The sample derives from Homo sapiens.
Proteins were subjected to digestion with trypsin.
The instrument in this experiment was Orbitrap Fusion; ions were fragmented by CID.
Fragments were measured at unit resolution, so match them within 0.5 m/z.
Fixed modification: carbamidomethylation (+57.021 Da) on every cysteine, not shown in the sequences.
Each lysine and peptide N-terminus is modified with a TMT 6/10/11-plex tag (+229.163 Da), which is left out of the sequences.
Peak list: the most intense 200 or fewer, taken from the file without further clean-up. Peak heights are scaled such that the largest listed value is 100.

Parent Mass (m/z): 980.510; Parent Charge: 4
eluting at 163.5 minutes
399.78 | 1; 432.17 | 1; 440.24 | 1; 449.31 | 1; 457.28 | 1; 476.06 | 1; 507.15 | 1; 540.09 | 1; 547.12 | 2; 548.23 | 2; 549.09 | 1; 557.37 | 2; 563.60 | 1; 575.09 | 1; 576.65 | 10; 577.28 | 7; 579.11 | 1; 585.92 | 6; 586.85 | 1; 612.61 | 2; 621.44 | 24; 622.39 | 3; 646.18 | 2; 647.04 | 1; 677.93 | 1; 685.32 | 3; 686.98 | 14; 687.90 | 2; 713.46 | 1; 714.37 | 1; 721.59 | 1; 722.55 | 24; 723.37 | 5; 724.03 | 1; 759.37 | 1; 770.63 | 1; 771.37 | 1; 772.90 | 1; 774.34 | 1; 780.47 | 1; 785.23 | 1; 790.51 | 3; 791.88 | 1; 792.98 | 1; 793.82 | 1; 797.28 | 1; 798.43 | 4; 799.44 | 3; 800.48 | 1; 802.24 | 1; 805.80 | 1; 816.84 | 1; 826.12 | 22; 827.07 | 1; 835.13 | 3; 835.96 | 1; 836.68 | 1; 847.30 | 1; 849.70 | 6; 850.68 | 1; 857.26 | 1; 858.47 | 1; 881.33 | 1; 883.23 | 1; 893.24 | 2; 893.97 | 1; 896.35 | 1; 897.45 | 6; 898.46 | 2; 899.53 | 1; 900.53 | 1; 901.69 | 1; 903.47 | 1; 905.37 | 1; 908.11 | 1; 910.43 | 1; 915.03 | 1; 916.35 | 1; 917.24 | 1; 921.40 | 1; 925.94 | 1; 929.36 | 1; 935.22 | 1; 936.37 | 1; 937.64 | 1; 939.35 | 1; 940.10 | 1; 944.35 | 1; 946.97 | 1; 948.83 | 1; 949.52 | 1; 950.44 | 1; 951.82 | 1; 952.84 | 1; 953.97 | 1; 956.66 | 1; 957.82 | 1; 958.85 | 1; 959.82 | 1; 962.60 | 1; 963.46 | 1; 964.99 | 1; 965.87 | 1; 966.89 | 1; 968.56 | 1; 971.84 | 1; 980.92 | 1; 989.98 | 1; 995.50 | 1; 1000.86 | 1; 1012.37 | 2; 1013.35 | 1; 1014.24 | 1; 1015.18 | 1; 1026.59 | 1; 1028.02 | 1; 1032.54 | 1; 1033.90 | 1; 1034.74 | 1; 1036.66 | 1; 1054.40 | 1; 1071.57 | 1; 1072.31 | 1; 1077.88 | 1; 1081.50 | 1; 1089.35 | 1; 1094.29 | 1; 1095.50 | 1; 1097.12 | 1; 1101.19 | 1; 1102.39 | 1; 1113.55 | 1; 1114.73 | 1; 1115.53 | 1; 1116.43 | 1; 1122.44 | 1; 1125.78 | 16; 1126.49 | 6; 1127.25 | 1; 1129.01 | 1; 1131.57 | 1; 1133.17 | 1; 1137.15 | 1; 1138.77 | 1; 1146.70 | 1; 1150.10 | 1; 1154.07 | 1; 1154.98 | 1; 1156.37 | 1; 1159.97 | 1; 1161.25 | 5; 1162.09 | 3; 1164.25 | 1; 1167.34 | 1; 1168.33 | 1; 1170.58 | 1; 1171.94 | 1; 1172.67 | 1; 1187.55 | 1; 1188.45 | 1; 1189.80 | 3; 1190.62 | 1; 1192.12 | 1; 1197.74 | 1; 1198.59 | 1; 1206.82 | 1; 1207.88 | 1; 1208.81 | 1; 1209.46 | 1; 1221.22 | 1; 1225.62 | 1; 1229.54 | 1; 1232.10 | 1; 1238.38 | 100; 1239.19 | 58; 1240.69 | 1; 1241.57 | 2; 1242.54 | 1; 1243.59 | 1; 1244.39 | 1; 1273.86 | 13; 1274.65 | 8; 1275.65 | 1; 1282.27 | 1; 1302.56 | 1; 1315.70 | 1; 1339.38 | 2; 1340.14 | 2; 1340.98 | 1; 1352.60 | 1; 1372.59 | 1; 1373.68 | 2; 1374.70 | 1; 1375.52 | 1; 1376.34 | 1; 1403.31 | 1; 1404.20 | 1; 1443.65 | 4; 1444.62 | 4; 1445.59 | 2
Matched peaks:
mz,ion
1125.78,y21++
1189.80,y23++ +GA
1238.38,y24++ +P
1273.86,y25++ +A
893.24,y26+++ +M
685.32,b4+
798.43,b5+ +I
897.45,b6+ +V
1241.57,b10+
621.44,b10++
686.98,b11++ +M
1443.65,b12+ +A
722.55,b12++
898.46,b6+ iso1
1242.54,b10+ iso1
Top candidate: QVEVIVDTGAMAPGAPQVQAEEAELTVEAGHTATLR with an M+1 precursor (confidence 30%)